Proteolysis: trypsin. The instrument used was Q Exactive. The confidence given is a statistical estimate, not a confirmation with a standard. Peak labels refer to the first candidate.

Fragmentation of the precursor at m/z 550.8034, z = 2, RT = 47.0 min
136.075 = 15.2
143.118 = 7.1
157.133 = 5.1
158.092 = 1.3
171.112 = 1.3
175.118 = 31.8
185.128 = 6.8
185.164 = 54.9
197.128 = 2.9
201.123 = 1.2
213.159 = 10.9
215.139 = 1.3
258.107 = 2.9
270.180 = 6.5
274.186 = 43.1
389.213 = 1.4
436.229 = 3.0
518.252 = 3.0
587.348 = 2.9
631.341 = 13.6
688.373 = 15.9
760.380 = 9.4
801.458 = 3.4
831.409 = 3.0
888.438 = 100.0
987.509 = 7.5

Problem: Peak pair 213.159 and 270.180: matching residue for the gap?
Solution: gap=57.021; residue=glycine (G); residue mass=57.021

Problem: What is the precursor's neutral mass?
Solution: First m/z − 1.00728, then × 2: 1099.592 Da.

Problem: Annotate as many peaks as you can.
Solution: y1 = 175.118 | y2 = 274.186 | y3 = 389.213 | y4 = 518.252 | y5 = 631.341 | y6 = 760.380 | y7 = 831.409 | y8 = 888.438 | y9 = 987.509 | b2 = 213.159 | b3 = 270.180 | y1-NH3 = 158.092 | a2 = 185.164 | internal-GAE = 258.107

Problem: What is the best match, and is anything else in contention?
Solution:
* LVGAELEDVR	99%

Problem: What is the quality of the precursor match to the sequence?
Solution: m/z calculated: 550.8009. Resulting error: +4.5 ppm.

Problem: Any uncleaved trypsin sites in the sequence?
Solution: Zero.

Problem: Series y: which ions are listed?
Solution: y1, y2, y3, y4, y5, y6, y7, y8 and y9.